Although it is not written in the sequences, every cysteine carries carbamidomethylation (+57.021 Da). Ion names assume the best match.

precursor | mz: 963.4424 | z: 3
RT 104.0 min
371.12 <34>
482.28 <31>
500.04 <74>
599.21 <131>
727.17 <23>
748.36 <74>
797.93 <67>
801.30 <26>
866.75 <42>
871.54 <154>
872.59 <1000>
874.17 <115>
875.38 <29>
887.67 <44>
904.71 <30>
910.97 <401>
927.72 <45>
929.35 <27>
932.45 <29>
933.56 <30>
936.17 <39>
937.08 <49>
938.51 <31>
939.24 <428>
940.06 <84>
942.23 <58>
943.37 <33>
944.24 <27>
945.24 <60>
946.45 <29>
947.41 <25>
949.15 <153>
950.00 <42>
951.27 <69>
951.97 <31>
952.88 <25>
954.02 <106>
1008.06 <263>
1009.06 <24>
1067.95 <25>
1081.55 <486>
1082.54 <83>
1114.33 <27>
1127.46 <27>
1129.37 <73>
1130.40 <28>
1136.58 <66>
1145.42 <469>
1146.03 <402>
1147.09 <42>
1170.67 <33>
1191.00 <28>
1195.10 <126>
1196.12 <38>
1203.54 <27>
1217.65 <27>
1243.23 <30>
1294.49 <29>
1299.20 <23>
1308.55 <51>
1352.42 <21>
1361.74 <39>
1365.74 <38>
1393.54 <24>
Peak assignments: 371.12 b3+ | 500.04 b4+ | 599.21 b5+ | 727.17 b6+ | 748.36 y13++ | 797.93 y14++ | 801.30 y7+ | 871.54 y15++ | 872.59 y22+++ | 874.17 b7+ | 910.97 y23+++ | 938.51 y8+ | 1008.06 y17++ | 1081.55 y18++ | 1129.37 b9-H2O+ | 1145.42 y19++ | 1195.10 y20++ | 1294.49 b10+ | 1365.74 y23++ | 1393.54 b11+
First choice: [+43.0058]-DDPEVQFSWFVDDVEVHTAQTQPR, probable, 85% / another sequence or form, unlikely, 15%
Chemical formula: C127H182N34O44
Monoisotopic mass: 2887.3049 Da
Precursor error: +0.2 ppm
Share of listed intensity explained: 58%
Bond coverage: 12 of 23
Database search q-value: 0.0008
Neutral mass: 2887.305 Da
Order not fixed by the main ion series: S8-W9, D12-V16, T18-R24

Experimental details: The digestion used trypsin. Spectra were recorded on Orbitrap Fusion using CID fragmentation. Low-resolution MS/MS; allow 0.5 m/z on fragment masses.